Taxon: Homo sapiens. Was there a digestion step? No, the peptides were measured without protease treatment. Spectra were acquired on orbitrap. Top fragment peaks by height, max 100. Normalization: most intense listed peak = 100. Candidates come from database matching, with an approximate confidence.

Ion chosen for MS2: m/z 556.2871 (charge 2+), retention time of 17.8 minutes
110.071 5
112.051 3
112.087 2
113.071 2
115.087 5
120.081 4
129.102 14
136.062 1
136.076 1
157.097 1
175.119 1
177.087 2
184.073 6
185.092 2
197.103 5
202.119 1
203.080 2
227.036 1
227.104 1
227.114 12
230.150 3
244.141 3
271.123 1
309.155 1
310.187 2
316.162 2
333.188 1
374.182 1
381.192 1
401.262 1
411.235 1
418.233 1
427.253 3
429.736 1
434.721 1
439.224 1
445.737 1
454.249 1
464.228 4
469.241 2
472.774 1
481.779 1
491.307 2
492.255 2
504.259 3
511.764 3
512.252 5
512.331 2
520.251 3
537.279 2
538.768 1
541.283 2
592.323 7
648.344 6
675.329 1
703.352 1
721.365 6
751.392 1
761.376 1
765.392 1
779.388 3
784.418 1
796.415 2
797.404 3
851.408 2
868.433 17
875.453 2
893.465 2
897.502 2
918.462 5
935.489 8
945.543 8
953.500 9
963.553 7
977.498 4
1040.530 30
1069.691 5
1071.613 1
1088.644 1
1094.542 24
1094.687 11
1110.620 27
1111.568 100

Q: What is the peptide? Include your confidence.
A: SRFEKMRSA 0.99

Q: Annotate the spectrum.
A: 112.087 [imm R-NH3] | 120.081 [imm F] | 177.087 [y2] | 227.114 [b2-NH3] | 244.141 [b2] | 316.162 [y3-NH3] | 333.188 [y3] | 374.182 [b3-NH3] | 381.192 [b6-H2O++] | 434.721 [y7++] | 464.228 [y4] | 492.255 [a4] | 504.259 [y8-NH3++] | 511.764 [b8++] | 520.251 [b4] | 592.323 [y5] | 648.344 [b5] | 703.352 [y6-H2O] | 721.365 [y6] | 751.392 [a6] | 761.376 [b6-H2O] | 779.388 [b6] | 851.408 [y7-NH3] | 868.433 [y7] | 918.462 [b7-NH3] | 935.489 [b7] | 1111.568 [precursor]

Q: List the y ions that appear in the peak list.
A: y2, y3, y4, y5, y6 and y7.

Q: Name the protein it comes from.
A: Protein lin-7 homolog C (LIN7C, Q9NUP9), residues 183 to 191.

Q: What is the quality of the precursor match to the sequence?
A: Taking 556.2875 as the calculated m/z, the error equals -0.7 ppm.